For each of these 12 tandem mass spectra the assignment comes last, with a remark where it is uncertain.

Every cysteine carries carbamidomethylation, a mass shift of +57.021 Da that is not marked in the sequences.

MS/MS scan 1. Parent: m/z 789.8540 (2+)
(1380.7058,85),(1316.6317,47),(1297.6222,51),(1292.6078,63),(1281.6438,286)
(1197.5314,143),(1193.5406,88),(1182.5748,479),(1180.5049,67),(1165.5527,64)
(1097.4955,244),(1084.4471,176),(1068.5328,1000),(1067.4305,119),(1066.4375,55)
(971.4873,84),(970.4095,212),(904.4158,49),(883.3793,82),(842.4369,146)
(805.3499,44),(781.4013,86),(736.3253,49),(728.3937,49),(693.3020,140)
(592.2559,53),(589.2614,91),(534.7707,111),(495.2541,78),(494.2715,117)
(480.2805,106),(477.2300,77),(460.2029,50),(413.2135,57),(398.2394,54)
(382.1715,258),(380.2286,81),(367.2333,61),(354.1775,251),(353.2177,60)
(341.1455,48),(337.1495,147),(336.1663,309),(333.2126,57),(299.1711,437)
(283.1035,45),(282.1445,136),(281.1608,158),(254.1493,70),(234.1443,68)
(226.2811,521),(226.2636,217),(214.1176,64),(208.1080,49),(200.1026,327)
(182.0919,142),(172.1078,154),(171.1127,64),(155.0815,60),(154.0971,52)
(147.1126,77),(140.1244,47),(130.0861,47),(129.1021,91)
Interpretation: not identified

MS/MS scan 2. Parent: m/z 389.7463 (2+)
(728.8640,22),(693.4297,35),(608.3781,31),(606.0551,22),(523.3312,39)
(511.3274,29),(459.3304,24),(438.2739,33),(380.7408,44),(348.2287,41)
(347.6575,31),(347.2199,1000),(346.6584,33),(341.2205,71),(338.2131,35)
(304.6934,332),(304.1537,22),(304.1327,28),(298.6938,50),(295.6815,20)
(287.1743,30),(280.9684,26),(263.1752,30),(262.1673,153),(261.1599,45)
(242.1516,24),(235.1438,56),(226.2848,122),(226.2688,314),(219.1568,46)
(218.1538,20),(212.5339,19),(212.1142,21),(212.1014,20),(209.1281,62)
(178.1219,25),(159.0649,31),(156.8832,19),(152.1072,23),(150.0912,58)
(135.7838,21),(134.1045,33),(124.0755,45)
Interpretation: not identified

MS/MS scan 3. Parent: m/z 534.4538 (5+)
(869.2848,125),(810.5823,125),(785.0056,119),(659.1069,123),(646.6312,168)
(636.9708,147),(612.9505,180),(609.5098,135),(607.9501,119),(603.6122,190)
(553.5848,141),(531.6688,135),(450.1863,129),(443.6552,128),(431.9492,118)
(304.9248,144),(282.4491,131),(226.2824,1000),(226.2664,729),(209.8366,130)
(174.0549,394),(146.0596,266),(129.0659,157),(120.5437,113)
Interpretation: no peptide assigned

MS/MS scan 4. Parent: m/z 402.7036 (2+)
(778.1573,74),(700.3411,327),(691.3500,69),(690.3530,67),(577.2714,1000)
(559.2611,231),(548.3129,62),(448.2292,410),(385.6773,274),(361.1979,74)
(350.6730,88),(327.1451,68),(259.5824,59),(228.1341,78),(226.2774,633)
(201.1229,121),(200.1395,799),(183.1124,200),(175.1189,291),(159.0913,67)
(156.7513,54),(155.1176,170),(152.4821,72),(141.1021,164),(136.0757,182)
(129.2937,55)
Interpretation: no confident match

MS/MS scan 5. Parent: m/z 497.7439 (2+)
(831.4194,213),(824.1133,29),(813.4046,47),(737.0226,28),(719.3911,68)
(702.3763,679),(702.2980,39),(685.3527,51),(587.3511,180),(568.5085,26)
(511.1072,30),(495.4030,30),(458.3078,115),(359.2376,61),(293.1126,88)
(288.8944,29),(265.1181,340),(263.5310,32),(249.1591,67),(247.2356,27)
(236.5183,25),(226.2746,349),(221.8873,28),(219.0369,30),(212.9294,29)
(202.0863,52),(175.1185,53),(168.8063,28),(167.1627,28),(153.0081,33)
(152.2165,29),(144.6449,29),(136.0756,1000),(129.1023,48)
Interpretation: unidentified

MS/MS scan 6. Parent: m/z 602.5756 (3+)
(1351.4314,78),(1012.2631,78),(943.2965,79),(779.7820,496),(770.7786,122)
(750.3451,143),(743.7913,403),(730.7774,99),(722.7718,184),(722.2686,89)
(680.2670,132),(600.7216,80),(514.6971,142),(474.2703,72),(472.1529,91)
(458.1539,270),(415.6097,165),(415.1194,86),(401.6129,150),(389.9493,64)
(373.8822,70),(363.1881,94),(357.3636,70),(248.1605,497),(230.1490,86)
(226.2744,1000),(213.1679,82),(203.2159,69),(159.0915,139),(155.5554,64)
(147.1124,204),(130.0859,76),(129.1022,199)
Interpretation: unknown

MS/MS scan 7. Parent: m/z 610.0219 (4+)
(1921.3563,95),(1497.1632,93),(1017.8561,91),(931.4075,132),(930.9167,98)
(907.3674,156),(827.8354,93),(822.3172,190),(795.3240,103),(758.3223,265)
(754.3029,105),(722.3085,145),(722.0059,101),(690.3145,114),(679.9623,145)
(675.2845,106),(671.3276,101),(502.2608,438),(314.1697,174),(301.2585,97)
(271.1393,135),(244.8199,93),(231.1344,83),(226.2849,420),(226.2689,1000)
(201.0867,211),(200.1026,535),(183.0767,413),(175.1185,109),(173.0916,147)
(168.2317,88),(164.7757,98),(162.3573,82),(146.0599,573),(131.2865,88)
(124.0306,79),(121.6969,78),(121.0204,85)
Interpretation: unidentified

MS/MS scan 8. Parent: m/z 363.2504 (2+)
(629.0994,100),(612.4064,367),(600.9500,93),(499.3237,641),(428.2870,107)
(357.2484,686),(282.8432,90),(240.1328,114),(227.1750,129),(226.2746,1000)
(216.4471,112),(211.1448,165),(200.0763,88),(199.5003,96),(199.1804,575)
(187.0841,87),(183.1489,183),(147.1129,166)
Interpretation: LLAAPIK, highly likely, 95%
Peak identities: y1 (147.1129) | internal PI-CO (183.1489) | a2 (199.1804) | internal PI (211.1448) | b2 (227.1750) | internal AAP (240.1328) | y3 (357.2484) | y4 (428.2870) | y5 (499.3237) | y6 (612.4064)

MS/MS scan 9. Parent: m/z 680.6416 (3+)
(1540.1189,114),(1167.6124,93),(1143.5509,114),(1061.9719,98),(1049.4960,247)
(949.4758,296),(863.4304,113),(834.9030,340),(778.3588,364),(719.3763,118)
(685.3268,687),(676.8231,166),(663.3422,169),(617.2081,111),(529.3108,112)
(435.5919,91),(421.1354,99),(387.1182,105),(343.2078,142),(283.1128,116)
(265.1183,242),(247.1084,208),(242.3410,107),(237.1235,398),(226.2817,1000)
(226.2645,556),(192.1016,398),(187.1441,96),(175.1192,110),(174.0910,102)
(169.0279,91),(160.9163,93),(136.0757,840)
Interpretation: unidentified

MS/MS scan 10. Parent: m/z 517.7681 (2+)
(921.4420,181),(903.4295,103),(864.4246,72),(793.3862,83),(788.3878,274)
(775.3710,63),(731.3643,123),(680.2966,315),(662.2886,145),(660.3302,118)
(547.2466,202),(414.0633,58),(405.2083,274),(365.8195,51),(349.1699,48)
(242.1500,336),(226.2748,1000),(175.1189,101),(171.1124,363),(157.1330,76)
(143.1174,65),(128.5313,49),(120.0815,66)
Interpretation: LGAAASEM[Oxidation]LR, more likely than not, 80%
Peak identities: a2 (143.1174) | b2 (171.1124) | y1 (175.1189) | b3 (242.1500) | y7-H2O (775.3710) | y7 (793.3862) | y8 (864.4246) | y9-H2O (903.4295) | y9 (921.4420)

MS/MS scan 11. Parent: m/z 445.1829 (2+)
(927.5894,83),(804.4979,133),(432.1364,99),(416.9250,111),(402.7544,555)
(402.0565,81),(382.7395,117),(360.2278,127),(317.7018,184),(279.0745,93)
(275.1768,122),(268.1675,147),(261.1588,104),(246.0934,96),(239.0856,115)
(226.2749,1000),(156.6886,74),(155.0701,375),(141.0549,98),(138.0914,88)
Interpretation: none found

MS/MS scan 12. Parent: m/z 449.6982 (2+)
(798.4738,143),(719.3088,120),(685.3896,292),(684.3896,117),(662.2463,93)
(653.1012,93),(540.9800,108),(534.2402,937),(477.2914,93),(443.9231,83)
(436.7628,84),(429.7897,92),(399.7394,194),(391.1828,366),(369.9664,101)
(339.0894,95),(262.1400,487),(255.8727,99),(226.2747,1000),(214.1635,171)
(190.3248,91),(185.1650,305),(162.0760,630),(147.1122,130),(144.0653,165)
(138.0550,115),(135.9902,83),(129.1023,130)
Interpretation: unassigned

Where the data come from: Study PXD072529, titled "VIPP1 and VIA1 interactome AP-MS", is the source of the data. Species in the dataset: Synechocystis sp. PCC 6803 and Chlamydomonas reinhardtii. The study identifies interaction partners of the chloroplast protein VIA1 and the thylakoid remodelling factor VIPP1, using FLAG and anti-VIPP1 co-immunoprecipitation with mass spectrometry in Chlamydomonas reinhardtii under standard and high light, in wild type and via1 backgrounds, with bead-only or untagged controls. A FLAG IP of a tagged VIA1 ortholog in Synechocystis sp. PCC 6803 tests conservation. The peptides result from digestion with trypsin. Dissociation method: HCD.